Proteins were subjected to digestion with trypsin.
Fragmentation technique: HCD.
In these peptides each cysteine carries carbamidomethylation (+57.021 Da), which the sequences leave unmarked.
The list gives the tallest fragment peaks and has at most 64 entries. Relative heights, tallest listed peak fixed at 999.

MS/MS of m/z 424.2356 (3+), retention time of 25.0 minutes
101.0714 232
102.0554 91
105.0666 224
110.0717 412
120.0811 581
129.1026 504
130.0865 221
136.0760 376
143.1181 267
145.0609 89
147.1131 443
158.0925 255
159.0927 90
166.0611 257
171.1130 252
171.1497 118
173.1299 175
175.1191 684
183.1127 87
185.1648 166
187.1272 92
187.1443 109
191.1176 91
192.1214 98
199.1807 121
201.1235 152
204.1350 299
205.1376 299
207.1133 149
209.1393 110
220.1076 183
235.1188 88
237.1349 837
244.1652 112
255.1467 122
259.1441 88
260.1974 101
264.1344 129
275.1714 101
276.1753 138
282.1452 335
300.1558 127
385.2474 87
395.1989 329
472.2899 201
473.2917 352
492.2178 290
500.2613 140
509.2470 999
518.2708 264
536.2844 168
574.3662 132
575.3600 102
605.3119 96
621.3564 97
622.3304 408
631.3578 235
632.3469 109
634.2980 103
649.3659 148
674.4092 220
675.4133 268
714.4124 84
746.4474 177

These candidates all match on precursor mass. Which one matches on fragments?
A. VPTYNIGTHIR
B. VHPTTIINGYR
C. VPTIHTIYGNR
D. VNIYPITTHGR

B
Matched b and y ions per candidate: 1 for A, 6 for B, 4 for C and 1 for D.

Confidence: 0.99
Fragment annotation:
mz,ion
175.1191,y1 +R
509.2470,y4 +NGY
622.3304,y5 +I
237.1349,b2 +VH
536.2844,b5 +PTT
649.3659,b6 +I
158.0925,y1-NH3
492.2178,y4-NH3
518.2708,b5-H2O
631.3578,b6-H2O
209.1393,a2
282.1452,int. PTT-H2O
300.1558,int. PTT
110.0717,imm H
136.0760,imm Y